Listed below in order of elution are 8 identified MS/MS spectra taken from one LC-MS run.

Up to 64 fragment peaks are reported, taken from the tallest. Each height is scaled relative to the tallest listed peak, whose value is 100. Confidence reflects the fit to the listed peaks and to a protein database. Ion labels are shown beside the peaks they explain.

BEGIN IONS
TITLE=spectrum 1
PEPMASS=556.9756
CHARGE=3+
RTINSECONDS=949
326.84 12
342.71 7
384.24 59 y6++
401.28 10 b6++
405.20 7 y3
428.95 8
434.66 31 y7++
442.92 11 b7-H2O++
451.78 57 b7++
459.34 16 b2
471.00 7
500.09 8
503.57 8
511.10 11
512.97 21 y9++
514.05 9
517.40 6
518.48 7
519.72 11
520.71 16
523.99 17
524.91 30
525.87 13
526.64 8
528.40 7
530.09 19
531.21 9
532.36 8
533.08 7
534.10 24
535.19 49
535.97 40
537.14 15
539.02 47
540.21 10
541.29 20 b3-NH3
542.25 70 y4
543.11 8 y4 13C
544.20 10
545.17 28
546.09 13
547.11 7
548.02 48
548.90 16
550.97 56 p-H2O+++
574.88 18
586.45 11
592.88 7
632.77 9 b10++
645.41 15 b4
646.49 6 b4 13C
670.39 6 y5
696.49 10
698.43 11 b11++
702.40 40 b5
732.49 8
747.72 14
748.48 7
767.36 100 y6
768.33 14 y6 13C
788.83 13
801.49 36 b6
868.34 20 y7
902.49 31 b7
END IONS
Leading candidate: (+229.16)-TQVSGVTPQHMVR (confidence 99%)
Precursor mass error: +4.2 ppm | Cleavages seen: 9 of 12 | Organism: Mus musculus | Observed mass: 1667.905 Da | Stretches of unproven order: T1-Q2, V3-S4, V12-R13

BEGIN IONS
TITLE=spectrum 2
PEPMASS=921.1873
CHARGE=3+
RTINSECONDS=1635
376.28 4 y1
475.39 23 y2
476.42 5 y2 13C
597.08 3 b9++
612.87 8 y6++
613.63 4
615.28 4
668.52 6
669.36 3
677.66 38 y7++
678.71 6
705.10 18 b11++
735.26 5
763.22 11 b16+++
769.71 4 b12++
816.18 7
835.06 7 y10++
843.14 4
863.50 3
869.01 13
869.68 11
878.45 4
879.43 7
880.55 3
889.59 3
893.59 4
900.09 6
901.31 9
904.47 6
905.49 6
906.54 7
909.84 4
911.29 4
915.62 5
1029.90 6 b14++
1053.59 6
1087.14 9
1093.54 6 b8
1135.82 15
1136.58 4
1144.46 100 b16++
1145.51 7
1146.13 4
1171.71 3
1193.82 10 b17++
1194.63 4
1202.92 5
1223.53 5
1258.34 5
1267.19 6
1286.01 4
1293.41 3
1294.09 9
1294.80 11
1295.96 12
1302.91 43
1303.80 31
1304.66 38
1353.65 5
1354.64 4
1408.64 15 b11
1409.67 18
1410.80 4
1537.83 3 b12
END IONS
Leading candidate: (+229.16)-SPSRPLPEVTDEYK(+229.16)NDVK(+229.16) (confidence 99%)
Precursor mass error: +4.9 ppm | Cleavages seen: 7 of 17 | Organism: Mus musculus | Observed mass: 2760.540 Da | Stretches of unproven order: S1-E8, T10-D11, Y13-K14, N15-D16

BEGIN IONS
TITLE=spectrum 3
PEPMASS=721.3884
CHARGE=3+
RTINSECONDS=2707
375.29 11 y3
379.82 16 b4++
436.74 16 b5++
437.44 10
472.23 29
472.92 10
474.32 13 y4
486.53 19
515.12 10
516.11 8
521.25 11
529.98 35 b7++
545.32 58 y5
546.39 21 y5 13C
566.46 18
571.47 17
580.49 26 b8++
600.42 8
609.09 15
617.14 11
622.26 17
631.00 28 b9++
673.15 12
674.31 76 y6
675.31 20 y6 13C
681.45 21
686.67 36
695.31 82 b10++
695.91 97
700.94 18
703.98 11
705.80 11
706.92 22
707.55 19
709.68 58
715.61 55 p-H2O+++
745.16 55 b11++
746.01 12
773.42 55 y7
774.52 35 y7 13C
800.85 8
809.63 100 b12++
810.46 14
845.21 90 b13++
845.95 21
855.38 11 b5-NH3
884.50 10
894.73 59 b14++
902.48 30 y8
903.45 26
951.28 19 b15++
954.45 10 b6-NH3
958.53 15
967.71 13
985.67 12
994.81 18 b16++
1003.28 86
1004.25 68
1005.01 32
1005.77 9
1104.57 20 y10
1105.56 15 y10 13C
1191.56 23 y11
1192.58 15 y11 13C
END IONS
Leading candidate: (+229.16)-WRGENVSTTEVEAVLSR (confidence 99%)
Precursor mass error: +4.8 ppm | Cleavages seen: 13 of 16 | Organism: Mus musculus | Observed mass: 2161.143 Da | Stretches of unproven order: W1-E4

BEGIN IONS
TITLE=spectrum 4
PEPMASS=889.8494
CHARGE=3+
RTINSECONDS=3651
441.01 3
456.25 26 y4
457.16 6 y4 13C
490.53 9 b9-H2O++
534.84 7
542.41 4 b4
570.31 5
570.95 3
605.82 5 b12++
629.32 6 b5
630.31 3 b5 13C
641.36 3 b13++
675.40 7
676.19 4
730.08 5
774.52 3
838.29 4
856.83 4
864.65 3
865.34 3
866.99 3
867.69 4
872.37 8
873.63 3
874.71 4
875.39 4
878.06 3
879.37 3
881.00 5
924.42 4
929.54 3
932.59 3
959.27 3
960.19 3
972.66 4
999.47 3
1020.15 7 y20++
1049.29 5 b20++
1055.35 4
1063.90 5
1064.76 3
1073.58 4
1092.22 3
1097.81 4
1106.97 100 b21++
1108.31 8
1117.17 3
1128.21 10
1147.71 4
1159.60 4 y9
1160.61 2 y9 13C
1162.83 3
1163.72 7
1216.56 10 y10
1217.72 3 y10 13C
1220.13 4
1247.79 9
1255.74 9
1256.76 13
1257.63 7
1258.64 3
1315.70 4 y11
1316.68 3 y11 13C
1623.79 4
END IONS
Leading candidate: (+229.16)-LAGASPATVAAAAAVGSGSK(+229.16)DPLAR (confidence 90%)
Precursor mass error: +5.3 ppm | Cleavages seen: 9 of 24 | Organism: Mus musculus | Observed mass: 2666.526 Da | Stretches of unproven order: L1-A4, P6-A12, S17-K20, P22-R25

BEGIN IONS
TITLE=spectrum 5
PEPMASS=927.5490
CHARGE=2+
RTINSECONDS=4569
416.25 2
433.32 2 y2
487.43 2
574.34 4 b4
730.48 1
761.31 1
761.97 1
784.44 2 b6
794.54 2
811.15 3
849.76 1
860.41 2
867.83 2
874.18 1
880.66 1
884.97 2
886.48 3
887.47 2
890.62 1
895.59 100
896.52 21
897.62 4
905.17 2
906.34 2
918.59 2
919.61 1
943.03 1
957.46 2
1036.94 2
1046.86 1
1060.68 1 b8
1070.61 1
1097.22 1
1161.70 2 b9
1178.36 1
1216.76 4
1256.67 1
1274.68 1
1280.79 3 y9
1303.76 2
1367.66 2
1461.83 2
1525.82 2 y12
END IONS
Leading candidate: (+229.16)-VSASPLLYTLM(+15.99)GK(+229.16) (confidence 90%)
Precursor mass error: +5.2 ppm | Cleavages seen: 6 of 12 | Organism: Mus musculus | Observed mass: 1853.083 Da | Stretches of unproven order: S2-S4, P5-L6, L7-Y8, L10-M11, G12-K13

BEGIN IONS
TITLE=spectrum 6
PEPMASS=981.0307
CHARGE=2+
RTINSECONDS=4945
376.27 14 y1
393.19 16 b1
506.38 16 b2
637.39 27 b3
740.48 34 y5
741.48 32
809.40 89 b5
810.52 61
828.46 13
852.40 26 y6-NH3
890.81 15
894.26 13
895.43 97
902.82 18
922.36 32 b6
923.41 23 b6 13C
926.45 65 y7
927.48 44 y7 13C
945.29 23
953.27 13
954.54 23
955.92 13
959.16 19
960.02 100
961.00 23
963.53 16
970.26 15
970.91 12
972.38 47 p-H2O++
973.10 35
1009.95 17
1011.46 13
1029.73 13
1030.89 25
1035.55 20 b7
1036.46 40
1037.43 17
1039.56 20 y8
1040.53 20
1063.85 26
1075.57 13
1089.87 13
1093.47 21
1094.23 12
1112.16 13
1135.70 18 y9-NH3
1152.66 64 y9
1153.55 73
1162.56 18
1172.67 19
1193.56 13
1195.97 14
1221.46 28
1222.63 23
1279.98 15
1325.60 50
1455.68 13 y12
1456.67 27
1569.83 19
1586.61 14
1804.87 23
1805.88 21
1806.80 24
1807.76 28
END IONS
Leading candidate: (+229.16)-YLMGDLLGEGSYGK(+229.16) (confidence 99%)
Precursor mass error: +4.4 ppm | Cleavages seen: 8 of 13 | Organism: Mus musculus | Observed mass: 1960.047 Da | Stretches of unproven order: G4-D5, G8-E9, G10-G13

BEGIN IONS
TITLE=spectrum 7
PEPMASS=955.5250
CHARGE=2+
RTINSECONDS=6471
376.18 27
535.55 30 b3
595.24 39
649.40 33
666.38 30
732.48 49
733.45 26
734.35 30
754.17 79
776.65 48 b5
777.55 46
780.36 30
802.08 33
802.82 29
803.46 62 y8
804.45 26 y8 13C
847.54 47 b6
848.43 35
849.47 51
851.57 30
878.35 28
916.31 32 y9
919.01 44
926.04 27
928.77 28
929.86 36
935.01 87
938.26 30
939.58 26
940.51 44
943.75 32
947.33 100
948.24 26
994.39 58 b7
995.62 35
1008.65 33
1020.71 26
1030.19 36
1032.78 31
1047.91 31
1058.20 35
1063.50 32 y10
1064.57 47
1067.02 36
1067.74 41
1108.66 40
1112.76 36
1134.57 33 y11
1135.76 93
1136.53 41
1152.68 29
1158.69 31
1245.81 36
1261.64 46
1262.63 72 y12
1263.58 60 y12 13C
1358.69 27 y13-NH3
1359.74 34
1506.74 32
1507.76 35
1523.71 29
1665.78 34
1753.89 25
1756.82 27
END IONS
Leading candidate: (+229.16)-SAFLQAFLGNSLGEAR (confidence 90%)
Precursor mass error: +4.9 ppm | Cleavages seen: 6 of 15 | Observed mass: 1909.035 Da | Stretches of unproven order: S1-F3, G9-R16

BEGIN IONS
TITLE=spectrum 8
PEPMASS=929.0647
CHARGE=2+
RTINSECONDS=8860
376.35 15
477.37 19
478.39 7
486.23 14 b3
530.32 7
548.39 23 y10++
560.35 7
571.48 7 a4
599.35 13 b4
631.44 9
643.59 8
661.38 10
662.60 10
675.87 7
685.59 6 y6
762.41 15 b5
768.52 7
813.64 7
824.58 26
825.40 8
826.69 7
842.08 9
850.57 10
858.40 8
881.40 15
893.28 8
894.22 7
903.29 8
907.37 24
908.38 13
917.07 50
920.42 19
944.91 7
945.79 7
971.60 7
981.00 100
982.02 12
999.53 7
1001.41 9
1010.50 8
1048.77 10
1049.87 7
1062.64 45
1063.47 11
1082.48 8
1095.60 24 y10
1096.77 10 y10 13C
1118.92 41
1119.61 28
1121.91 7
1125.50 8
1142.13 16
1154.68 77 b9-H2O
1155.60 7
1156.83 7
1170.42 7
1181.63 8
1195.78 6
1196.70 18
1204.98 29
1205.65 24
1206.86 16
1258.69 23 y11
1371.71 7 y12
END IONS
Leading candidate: (+229.16)-AANIYPLSLLLNLGR (confidence 90%)
Precursor mass error: +3.3 ppm | Cleavages seen: 4 of 14 | Organism: Mus musculus | Observed mass: 1856.115 Da | Stretches of unproven order: A1-N3, P6-L9, L10-R15

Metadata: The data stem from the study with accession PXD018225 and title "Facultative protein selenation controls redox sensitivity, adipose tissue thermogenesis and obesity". The sample was prepared from Mus musculus. The study developed a mass spectrometric method to detect selenium incorporated into proteins in place of sulfur, focusing on thermogenic adipose tissue in mice. It examined facultative selenocysteine incorporation at cysteine sites such as UCP1 C253 and the effect of dietary selenium supplementation. Proteins were digested with trypsin. Instrument: LTQ Orbitrap Velos (fragmentation by CID). The fragment scans are low resolution (about ±0.5 m/z).